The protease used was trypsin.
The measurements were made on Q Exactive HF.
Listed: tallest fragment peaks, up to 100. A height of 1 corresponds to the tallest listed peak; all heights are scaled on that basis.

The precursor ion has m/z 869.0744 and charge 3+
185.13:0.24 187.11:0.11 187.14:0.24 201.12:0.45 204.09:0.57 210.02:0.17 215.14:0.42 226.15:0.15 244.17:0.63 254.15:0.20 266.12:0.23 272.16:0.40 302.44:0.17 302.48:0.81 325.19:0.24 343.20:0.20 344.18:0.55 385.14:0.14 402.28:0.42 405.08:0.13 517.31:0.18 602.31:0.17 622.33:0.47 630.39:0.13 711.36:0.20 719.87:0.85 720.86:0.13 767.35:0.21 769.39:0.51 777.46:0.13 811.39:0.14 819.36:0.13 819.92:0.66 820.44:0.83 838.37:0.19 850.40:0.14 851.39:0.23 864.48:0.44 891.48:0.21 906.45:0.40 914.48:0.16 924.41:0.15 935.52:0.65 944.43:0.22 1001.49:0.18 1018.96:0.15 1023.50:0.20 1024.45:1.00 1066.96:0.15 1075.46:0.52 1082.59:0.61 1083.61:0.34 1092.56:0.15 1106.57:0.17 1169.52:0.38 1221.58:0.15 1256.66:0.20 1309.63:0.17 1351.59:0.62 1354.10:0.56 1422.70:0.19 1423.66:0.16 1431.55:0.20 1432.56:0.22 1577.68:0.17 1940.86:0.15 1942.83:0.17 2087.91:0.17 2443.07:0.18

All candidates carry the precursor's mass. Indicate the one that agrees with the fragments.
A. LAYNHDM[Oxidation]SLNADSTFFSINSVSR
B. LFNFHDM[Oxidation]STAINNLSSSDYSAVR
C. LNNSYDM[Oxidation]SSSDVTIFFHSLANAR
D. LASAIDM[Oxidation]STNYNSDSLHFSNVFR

Option D.

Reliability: 0.99
Peak assignments:
a3	244.17
y18 2+	1075.46
y6	769.39
y5	622.33
b3	272.16
y7	906.45
b4-H2O	325.19
b2	185.13
y16 2+	944.43
b3-H2O	254.15
b4	343.20
y9	1106.57
y10	1221.58